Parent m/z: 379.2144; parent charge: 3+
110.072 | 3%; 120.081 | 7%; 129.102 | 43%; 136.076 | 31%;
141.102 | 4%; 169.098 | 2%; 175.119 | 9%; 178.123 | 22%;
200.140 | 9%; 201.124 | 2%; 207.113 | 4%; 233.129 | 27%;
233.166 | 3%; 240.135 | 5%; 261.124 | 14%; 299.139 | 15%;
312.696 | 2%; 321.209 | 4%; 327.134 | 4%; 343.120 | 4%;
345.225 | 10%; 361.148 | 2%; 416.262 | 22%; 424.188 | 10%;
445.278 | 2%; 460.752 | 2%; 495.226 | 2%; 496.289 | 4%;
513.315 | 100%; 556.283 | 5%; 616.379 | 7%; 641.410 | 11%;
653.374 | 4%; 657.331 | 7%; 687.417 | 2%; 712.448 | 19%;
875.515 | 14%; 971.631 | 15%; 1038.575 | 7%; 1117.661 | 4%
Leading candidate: PYYAKPAAVR (99%)
Mods: none
Chemical formula: C54H82N14O13
Species: Bos taurus
Order not fixed by the main ion series: A8-V9
Peak labels: y(1) at 175.119 | y(3) at 345.225 | y(4) at 416.262 | y(5) at 513.315 | y(6) at 641.410 | y(6)^2 at 321.209 | y(7) at 712.448 | y(8) at 875.515 | y(9) at 1038.575 | b(2) at 261.124 | b(3) at 424.188 | b(4) at 495.226 | y(5)-17 at 496.289 | y(6)-17^2 at 312.696 | a(2) at 233.129 | int. PA-28 at 141.102 | int. PA at 169.098 | int. AK at 200.140 | int. PAA at 240.135 | int. YY-28 at 299.139 | int. YY at 327.134 | imm Y at 136.076

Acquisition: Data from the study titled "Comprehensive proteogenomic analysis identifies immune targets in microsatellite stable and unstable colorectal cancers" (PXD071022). Sampled organism(s): Homo sapiens. Experimental condition: material: primary tumor tissue (colon); clinical group: colorectal signet ring cell carcinoma; extract: HLA class I peptides (W6/32 immunoprecipitation). Take into account that no protease digestion was applied to these peptides. The mass spectrometer was Orbitrap Ascend.